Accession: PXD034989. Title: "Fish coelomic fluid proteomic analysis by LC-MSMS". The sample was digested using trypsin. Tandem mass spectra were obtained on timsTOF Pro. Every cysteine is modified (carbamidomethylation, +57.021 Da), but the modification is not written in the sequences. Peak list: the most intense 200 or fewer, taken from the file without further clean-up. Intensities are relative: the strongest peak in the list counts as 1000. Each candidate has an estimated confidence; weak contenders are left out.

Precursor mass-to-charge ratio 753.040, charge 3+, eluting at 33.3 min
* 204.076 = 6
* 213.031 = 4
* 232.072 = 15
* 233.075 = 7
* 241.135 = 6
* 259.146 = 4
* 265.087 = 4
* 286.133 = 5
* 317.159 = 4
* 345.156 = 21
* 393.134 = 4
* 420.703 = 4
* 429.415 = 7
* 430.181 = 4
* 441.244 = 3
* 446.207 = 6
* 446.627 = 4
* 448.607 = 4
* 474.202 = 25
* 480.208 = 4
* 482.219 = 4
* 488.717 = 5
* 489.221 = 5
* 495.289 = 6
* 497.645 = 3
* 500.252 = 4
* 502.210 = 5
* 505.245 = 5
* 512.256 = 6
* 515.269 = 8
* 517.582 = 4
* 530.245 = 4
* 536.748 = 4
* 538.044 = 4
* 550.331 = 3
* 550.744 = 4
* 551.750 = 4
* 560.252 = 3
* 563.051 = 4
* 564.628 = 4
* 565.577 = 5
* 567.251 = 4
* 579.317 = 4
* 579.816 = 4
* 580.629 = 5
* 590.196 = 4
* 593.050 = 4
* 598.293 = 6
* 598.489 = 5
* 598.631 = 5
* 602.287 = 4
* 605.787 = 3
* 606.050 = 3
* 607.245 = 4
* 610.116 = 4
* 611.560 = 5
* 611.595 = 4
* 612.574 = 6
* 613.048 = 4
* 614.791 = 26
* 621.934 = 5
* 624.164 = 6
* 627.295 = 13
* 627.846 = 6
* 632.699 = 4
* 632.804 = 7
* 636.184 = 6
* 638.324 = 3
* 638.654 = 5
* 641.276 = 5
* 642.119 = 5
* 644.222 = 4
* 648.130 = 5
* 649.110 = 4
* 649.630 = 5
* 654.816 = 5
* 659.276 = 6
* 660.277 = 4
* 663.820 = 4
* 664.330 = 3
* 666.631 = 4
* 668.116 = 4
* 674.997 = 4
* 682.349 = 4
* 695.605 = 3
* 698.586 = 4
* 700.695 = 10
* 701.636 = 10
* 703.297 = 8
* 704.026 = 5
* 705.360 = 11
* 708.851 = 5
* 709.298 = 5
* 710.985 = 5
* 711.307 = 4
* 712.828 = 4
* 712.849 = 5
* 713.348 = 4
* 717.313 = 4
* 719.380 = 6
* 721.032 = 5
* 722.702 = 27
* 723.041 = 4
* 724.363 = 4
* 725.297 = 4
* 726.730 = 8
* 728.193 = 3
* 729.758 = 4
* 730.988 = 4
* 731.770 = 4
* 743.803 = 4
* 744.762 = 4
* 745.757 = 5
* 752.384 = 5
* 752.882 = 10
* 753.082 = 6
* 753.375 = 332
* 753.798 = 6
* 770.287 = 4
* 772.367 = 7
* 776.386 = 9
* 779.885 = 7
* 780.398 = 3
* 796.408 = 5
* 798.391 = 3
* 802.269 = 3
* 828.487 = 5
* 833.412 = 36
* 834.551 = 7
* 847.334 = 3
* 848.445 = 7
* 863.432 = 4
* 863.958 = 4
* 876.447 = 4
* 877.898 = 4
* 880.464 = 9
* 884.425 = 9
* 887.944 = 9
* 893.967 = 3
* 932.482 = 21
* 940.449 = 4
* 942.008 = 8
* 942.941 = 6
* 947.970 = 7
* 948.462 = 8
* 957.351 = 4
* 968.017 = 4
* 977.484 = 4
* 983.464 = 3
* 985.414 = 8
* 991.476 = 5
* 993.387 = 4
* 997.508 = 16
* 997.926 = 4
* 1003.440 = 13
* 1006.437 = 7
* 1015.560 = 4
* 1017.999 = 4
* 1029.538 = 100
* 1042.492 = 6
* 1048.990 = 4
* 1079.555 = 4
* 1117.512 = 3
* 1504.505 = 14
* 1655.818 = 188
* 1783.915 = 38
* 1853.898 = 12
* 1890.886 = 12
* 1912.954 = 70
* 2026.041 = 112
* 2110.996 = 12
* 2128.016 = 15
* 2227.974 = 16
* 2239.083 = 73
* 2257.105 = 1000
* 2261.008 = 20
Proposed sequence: CAIEKPGSCPKPVGAGLCVEK
Match probability: 99%
Elemental formula: C95H161N27O30S3
Intensity explained: 61%
Bonds covered: 14 of 20
Observed mass: 2256.098 Da
Order not fixed by the main ion series: C1-A2, G7-C9, G16-V19
Fragment matches: 705.36 = y6; 776.39 = y7 +A; 833.41 = y8 +G; 932.48 = y9 +V; 1029.54 = y10 +P; 515.27 = y10^2+; 579.32 = y11^2+ +K; 627.85 = y12^2+ +P; 779.89 = y15^2+ +GSC; 1655.82 = y16 +P; 1783.92 = y17 +K; 1912.95 = y18 +E; 638.32 = y18^3+; 2026.04 = y19 +I; 232.07 = b2 +CA; 345.16 = b3 +I; 474.20 = b4 +E; 602.29 = b5 +K; 1003.44 = b9; 550.74 = b10^2+ +P; 614.79 = b11^2+ +K; 712.85 = b13^2+ +PV; 991.48 = b19^2+; 2111.00 = b20 +E; 947.97 = y18-H2O^2+; 985.41 = b9-H2O; 605.79 = b11-H2O^2+; 204.08 = a2; 317.16 = a3; 446.21 = a4; 2257.11 = precursor; 495.29 = internal-PVGAGL; 550.33 = internal-PKPVGA; 579.82 = y11^2+ M+1; 638.65 = y18^3+ M+1; 713.35 = b13^2+ M+1